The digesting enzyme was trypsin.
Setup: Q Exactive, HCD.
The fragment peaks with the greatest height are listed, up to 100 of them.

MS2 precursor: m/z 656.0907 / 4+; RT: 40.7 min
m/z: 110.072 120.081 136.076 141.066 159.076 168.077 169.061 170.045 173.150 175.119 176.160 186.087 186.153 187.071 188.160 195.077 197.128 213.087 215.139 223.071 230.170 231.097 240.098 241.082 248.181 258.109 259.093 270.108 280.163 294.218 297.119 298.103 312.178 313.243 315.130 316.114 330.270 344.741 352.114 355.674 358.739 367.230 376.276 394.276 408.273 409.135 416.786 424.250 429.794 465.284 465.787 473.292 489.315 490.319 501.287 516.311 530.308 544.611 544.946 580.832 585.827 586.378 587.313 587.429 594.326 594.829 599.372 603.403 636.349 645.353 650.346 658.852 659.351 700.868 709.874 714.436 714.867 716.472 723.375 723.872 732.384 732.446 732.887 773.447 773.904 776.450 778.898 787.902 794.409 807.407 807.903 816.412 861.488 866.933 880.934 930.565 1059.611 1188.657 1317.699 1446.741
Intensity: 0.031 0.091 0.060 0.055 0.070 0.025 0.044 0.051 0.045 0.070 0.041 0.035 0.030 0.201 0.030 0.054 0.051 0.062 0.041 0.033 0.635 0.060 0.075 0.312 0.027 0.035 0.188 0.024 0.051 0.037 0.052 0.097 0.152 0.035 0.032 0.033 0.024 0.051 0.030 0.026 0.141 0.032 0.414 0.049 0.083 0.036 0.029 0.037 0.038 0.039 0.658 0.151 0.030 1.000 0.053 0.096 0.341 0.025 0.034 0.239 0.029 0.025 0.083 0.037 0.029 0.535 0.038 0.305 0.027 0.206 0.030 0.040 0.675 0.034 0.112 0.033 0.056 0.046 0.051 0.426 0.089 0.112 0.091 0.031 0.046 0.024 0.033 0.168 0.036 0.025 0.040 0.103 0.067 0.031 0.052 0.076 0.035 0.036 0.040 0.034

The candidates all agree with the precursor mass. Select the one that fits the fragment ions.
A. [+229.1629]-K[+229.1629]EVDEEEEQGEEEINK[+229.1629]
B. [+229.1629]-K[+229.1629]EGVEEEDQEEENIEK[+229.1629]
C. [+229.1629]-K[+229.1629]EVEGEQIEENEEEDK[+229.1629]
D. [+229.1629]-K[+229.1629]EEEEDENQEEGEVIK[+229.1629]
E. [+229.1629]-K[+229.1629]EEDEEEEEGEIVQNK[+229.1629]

A. b and y ions matched to peaks: 23 for A, 9 for B, 6 for C, 6 for D and 6 for E.

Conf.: 0.99
Fragment assignments: 159.08 = int GE-CO; 169.06 = int GE-H2O; 186.09 = int QG; 187.07 = int GE; 230.17 = whole tag; 231.10 = int EE-CO; 240.10 = int EQ-H2O; 241.08 = int EE-H2O; 258.11 = int EQ; 259.09 = int EE; 294.22 = b1 2+; 297.12 = int EQG-H2O; 298.10 = int GEE-H2O; 315.13 = int EQG; 316.11 = int GEE; 358.74 = b2 2+; 376.28 = y1; 408.27 = b3 2+; 465.79 = b4 2+; 473.29 = y2-NH3; 490.32 = y2; 530.31 = b5 2+; 585.83 = b6-H2O 2+; 586.38 = y3-NH3; 587.43 = b1; 594.83 = b6 2+; 603.40 = y3; 650.35 = b7-H2O 2+; 659.35 = b7 2+; 714.44 = y4-H2O; 714.87 = b8-H2O 2+; 716.47 = b2; 723.87 = b8 2+; 732.45 = y4; 778.90 = b9-H2O 2+; 787.90 = b9 2+; 807.41 = b10-H2O 2+; 807.90 = b10-NH3 2+; 816.41 = b10 2+; 861.49 = y5; 880.93 = b11 2+; 930.57 = b4; 1059.61 = b5; 1188.66 = b6; 1317.70 = b7; 1446.74 = b8